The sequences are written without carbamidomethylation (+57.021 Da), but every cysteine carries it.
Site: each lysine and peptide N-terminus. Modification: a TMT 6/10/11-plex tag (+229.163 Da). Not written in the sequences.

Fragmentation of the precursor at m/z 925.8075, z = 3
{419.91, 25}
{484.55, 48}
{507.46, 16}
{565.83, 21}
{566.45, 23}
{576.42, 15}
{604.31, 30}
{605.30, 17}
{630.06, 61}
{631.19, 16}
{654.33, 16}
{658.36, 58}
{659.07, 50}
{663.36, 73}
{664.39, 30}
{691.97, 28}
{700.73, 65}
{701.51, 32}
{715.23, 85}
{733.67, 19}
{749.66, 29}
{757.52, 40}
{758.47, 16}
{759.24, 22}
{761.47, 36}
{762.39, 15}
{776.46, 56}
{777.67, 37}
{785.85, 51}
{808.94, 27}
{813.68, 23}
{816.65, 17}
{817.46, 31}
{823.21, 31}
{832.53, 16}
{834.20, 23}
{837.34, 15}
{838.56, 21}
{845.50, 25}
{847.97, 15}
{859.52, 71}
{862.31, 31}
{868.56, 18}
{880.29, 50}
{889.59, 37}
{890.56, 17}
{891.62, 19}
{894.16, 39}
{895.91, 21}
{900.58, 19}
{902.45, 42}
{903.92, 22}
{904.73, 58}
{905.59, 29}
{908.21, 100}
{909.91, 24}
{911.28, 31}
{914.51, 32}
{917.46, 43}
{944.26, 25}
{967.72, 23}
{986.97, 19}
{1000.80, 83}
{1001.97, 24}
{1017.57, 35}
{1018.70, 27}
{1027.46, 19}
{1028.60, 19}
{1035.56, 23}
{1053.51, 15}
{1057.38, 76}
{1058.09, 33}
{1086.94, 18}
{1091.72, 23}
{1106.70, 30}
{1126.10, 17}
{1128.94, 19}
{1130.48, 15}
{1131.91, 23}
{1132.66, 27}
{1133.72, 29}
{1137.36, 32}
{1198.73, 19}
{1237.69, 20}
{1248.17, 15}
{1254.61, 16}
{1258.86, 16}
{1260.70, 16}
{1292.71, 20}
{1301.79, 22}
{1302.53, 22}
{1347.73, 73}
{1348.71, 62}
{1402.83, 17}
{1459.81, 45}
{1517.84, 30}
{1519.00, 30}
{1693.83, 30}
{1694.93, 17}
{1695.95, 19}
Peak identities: 663.36 -> y(5); 776.46 -> y(6) +I; 889.59 -> y(7) +L; 1017.57 -> y(8) +Q; 1132.66 -> y(9) +D; 1260.70 -> y(10) +Q; 1347.73 -> y(11) +S; 1517.84 -> y(13) +GI; 1086.94 -> y(18)(2+); 604.31 -> b(3) +FNL; 838.56 -> b(5) +PH; 419.91 -> b(5)(2+); 967.72 -> b(6) +E; 484.55 -> b(6)(2+); 1130.48 -> b(7) +Y; 565.83 -> b(7)(2+); 1258.86 -> b(8) +Q; 630.06 -> b(8)(2+); 658.36 -> b(9)(2+) +G; 715.23 -> b(10)(2+) +I; 880.29 -> b(13)(2+) +SQD; 944.26 -> b(14)(2+) +Q; 1000.80 -> b(15)(2+) +L; 1057.38 -> b(16)(2+) +I; 1137.36 -> b(17)(2+) +C; 749.66 -> b(11)-18(2+); 813.68 -> b(12)-18(2+); 576.42 -> a(3); 664.39 -> y(5) iso1; 890.56 -> y(7) iso1; 1018.70 -> y(8) iso1; 1348.71 -> y(11) iso1; 1519.00 -> y(13) iso1
Candidate: FNLPHEYQGISQDQLICSLQR
Probability correct: 99%
PTMs: only the fixed ones
Formula: C119[13C]4H192N33[15N]O37S
Monoisotopic mass: 2774.4013 Da
Error: -0.2 ppm
Backbone bonds with an ion: 14 of 20
Organism: Homo sapiens
Precursor neutral mass: 2774.401 Da
Order taken from the database: F1-L3, P4-H5, S18-R21

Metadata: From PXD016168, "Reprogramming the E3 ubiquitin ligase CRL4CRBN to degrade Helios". Sample species: Homo sapiens. Conditions of this sample: run type: fraction series; strain: Jurkat; material: cells; health: T-cell acute lymphoblastic leukemia cell line; time: 4 hours; tmt channels: vehicle (DMSO) x3, ALV1 1 µM, ALV2 1 µM; fraction: 21. Proteins were digested with trypsin. Instrument used: Orbitrap Fusion Lumos. Fragmentation used: CID. Expect fragment mass errors of up to 0.5 m/z.